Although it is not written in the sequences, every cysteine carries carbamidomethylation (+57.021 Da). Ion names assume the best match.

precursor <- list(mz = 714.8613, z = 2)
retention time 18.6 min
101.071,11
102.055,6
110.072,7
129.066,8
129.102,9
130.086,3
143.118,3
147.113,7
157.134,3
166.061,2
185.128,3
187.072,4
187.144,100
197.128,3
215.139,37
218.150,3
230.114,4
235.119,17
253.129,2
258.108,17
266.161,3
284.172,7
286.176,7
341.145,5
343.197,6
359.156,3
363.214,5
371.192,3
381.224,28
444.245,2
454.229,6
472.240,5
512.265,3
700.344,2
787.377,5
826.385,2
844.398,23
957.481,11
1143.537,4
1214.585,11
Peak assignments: y1 = 147.113, y2 = 284.172, y3 = 381.224, y4 = 512.265, y6 = 700.344, y7 = 787.377, y8 = 844.398, y9 = 957.481, y11 = 1143.537, y12 = 1214.585, b2 = 215.139, b3 = 286.176, b4 = 343.197, b5 = 472.240, y1-H2O = 129.102, y1-NH3 = 130.086, y2-H2O = 266.161, y3-H2O = 363.214, y8-H2O = 826.385, b2-H2O = 197.128, b5-H2O = 454.229, a2 = 187.144, a5 = 444.245, int. AG-CO = 101.071, int. AG = 129.066, int. IA-CO = 157.134, int. IA = 185.128, int. GE = 187.072, int. PH = 235.119, int. AGE = 258.108, int. IAGE = 371.192, Imm-E = 102.055, Imm-H = 110.072
Assignment: TIAGEIGSSTMPHK (0.99)
Chemical formula: C60H101N17O21S | Precursor error: +0.1 ppm | Cleavages seen: 11 of 13 | Protein match: Adenylosuccinate lyase (purB, B6EIL0) | Position in protein: 289-302

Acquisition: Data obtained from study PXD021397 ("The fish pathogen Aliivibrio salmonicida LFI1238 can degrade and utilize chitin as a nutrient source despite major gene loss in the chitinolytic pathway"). Origin (species): Aliivibrio salmonicida LFI1238. The sample: strain: LFI1238; medium: minimal medium with 1% beta-chitin as sole carbon source; time: mid-exponential phase. Proteolytic enzyme: trypsin. Spectra were acquired by HCD fragmentation; the instrument was Q Exactive.